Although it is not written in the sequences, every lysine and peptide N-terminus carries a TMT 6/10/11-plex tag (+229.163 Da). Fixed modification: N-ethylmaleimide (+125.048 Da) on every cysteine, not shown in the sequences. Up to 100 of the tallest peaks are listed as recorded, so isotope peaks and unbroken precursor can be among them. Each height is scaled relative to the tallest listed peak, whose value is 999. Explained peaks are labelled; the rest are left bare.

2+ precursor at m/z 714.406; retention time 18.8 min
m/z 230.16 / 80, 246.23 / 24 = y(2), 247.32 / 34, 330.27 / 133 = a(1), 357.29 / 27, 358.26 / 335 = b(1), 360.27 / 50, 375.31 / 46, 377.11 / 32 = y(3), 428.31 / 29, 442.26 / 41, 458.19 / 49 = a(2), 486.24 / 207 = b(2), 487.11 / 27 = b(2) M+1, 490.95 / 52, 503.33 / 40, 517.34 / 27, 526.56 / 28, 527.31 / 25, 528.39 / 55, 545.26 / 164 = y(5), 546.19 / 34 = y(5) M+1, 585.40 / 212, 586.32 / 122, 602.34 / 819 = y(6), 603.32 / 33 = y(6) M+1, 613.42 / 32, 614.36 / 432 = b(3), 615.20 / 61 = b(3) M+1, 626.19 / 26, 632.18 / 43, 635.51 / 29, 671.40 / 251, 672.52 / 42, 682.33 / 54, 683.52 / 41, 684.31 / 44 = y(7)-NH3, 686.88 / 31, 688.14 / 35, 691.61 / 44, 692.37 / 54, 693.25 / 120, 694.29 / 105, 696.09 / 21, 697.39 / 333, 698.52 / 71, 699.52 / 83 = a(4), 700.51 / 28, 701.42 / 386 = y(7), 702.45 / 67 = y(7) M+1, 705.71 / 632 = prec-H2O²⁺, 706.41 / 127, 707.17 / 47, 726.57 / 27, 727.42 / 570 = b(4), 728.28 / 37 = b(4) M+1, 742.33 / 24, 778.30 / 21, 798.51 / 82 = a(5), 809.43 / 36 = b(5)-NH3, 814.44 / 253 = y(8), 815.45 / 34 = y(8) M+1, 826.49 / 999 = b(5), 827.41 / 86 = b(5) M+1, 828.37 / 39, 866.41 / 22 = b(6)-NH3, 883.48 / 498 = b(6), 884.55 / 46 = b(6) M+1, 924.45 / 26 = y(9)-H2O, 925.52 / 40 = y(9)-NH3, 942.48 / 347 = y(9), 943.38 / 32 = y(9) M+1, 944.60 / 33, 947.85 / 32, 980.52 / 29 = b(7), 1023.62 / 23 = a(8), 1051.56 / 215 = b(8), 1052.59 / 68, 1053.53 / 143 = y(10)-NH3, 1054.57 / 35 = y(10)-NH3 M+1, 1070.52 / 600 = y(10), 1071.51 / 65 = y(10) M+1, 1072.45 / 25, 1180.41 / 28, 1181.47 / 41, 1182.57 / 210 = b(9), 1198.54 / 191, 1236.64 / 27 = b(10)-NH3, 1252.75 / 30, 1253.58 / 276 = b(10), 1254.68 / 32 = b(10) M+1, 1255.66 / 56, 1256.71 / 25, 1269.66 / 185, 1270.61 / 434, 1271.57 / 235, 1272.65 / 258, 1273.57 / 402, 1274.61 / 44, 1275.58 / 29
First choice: QQQLVGPAMAR
Estimated confidence: confident
Alternatives: none in contention
Matched intensity: 64%
Source protein: EMILIN-1 (Emilin1, Q99K41)
Measured neutral mass: 1426.797 Da
Order not fixed by the main ion series: none

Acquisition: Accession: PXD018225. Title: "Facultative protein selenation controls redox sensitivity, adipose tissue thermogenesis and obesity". The biological source of the sample is Mus musculus. The digest was prepared with trypsin. These are CID spectra acquired on LTQ Orbitrap Velos. Fragments were measured at unit resolution, so match them within 0.5 m/z.